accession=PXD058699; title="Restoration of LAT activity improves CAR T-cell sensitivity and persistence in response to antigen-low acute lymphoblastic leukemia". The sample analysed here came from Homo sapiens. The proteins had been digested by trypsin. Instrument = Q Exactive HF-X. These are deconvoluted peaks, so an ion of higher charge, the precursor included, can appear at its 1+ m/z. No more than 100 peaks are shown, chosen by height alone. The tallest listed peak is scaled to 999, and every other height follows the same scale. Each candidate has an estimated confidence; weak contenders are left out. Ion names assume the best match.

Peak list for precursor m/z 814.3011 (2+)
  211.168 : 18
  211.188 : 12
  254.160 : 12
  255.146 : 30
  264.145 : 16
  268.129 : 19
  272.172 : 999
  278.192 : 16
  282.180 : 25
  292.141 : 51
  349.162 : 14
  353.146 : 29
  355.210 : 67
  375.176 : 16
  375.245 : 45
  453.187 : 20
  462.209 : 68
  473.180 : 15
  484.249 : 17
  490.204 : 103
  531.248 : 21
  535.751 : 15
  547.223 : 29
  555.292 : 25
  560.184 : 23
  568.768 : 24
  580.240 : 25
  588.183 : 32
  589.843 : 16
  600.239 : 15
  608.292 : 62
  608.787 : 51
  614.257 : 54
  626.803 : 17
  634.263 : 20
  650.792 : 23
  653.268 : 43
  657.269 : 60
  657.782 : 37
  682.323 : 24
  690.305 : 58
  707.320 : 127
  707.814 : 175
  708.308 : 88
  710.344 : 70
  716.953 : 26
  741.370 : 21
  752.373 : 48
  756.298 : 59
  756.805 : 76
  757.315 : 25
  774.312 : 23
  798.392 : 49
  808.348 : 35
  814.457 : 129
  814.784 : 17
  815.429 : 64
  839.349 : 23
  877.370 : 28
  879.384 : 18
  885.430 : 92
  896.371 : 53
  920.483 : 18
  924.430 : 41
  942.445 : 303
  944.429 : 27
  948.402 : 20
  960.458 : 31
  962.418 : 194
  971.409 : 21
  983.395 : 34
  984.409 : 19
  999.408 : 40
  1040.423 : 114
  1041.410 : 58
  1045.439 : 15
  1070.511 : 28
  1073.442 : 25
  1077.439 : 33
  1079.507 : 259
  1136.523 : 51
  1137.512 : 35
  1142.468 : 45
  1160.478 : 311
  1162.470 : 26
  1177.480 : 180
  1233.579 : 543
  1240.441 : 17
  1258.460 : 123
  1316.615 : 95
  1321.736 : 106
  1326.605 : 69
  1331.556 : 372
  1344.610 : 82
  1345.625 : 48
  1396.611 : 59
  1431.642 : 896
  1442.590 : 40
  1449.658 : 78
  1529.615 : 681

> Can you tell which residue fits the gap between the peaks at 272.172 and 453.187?
Observed 181.015, residue mass 181.014, matched to threonine (T) with phosphorylation.

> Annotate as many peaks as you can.
272.17 y2 +PR, 453.19 y3 +T[Phospho], 653.27 y5 +AE, 839.35 y6 +W, 896.37 y7 +G, 983.40 y8 +S, 1040.42 y9 +G, 1177.48 y10 +H, 1331.56 y12 +PG, 588.18 b5, 254.16 y2-18, 255.15 y2-17, 355.21 y3-98, 484.25 y4-98, 555.29 y5-98, 741.37 y6-98, 798.39 y7-98, 885.43 y8-98, 942.45 y9-98, 1079.51 y10-98, 580.24 y10-18(2+), 1136.52 y11-98, 568.77 y11-98(2+), 1233.58 y12-98, 353.15 b4-98, 490.20 b5-98, 547.22 b6-98, 634.26 b7-98, 948.40 b10-98, 1077.44 b11-98, 1258.46 b12-98, 560.18 a5, 292.14 int PGH, 349.16 int PGHG

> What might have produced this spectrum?
- DT[Phospho]PGHGSGWAET[Phospho]PR 0.99

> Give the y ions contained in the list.
y2, y3, y5, y6, y7, y8, y9, y10 and y12.